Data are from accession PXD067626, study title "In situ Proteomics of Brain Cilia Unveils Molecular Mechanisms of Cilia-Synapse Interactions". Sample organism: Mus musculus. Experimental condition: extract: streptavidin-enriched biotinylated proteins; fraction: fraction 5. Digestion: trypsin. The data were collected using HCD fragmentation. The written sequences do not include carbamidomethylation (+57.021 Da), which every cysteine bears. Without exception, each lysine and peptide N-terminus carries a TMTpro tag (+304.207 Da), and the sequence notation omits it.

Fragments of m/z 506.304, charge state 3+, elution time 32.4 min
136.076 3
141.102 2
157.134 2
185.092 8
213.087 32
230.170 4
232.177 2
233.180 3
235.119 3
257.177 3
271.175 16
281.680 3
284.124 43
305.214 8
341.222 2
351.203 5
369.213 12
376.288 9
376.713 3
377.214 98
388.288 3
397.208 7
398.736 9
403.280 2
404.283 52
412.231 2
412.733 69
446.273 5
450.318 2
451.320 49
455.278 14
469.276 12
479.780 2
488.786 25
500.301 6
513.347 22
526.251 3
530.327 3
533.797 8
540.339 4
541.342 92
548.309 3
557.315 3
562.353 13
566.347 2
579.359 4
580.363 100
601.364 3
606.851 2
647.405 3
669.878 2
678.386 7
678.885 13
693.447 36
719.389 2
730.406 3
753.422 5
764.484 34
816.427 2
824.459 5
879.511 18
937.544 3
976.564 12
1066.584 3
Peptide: VHAPDLEK (prob. 0.70); alternatively VHPADLEK (prob. 0.25)
Identified fragments, taking the likeliest candidate: 185.09 is PD-CO internal; 213.09 is PD internal; 271.18 is b2++; 281.68 is y2-H2O++; 284.12 is APD internal; 305.21 is cleaved tag; 376.29 is a1+; 397.21 is APDL internal; 404.28 is b1+; 412.73 is b5++; 451.32 is y1+; 469.28 is b6++; 479.78 is y6-H2O++; 488.79 is y6++; 500.30 is precursor-H2O+++; 513.35 is a2+; 533.80 is b7++; 541.34 is b2+; 548.31 is y7-H2O++; 557.32 is y7++; 562.35 is y2-H2O+; 580.36 is y2+; 693.45 is y3+; 824.46 is b5+; 937.54 is b6+; 976.56 is y6+; 1066.58 is b7+